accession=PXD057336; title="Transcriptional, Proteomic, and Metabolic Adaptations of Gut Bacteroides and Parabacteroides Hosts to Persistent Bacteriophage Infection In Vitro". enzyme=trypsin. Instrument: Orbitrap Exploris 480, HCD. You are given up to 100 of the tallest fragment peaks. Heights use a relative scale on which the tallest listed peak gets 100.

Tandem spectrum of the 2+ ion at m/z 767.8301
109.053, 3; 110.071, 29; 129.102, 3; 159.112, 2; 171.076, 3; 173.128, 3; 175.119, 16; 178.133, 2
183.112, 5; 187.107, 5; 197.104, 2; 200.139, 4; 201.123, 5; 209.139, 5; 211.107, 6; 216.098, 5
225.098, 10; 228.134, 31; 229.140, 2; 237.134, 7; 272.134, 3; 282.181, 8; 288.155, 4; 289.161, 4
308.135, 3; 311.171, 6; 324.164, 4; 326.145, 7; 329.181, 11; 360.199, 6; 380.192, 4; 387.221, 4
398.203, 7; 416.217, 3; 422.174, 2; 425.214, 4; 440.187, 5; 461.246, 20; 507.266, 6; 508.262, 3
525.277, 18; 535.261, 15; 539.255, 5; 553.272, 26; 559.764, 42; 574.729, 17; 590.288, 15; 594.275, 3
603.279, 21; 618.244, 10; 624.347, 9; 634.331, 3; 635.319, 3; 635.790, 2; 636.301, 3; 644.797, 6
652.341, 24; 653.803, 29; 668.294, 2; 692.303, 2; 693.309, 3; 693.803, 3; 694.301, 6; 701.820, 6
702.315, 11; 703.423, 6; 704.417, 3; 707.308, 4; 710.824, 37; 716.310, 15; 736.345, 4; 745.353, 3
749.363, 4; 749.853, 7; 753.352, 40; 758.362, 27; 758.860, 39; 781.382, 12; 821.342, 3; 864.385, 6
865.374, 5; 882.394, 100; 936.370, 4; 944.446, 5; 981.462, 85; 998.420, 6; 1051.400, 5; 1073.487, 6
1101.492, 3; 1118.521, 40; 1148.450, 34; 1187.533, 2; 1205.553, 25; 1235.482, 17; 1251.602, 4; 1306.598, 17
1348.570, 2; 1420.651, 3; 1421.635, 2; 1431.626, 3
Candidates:
1. VSISPDDEEC(cam)VER: fairly confident
Modified residues: carbamidomethylation on C10 | Calculated monoisotopic mass: 1533.6617 Da | Mass error: -10.5 ppm | Matched intensity: 12% | Observed mass: 1533.646 Da | Residues the ladder does not order: V1-S2, E9-E12
Matched peaks: y1 (175.119), y5 (692.303), y6 (821.342), y7 (936.370), y8 (1051.400), y9 (1148.450), y9²⁺ (574.729), y10 (1235.482), y10²⁺ (618.244), y11 (1348.570), b2 (187.107), b4 (387.221), b3-H2O (282.181), a2 (159.112)